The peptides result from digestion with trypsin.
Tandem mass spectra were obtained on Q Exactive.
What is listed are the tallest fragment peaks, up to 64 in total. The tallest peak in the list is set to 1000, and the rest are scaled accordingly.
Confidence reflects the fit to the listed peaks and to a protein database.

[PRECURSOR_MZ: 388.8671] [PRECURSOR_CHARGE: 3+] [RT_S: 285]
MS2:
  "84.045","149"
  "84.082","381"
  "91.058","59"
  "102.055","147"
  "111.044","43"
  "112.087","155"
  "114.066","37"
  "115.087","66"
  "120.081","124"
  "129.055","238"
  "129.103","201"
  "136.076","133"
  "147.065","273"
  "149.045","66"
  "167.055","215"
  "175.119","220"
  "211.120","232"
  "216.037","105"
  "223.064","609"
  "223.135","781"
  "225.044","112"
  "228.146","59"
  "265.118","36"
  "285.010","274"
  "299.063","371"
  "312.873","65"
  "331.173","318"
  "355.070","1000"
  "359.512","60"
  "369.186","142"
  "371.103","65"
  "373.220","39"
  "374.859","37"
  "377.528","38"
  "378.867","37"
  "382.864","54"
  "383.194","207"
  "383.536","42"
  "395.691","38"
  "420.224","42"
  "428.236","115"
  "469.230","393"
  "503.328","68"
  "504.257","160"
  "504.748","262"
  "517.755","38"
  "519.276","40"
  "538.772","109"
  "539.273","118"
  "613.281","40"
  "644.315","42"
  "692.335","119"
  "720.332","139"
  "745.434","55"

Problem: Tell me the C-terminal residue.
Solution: R = arginine.

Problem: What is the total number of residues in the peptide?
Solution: Peptide length = 9 residues.

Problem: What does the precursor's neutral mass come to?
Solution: 1163.579 Da [(m/z − 1.00728) × 3].

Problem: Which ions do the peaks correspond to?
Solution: 175.12: y1 +R, 223.14: y3^2 +NR, 331.17: y5^2 +SE, 395.69: y6^2 +E, 469.23: y7^2 +F, 228.15: b2 +AR, 504.26: b4 +FE, 720.33: b6 +SE, 428.24: y3-NH3, 644.32: y5-NH3, 211.12: b2-NH3, 692.34: a6, 382.86: precursor-H2O^3, 383.19: precursor-NH3^3, 84.05: E-H2O immonium, 102.06: E immonium, 112.09: R-NH3 immonium, 120.08: F immonium

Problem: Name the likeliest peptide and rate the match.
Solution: ARFESENRR (near certain, 99%)

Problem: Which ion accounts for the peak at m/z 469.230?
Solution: What appears at m/z 469.230 is y7^2, namely the last 7 residues (FESENRR), charge 2+.

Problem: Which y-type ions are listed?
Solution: y1, y3, y5, y6 and y7.

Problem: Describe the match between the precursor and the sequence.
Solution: Expected m/z 388.8671; deviation -0.1 ppm.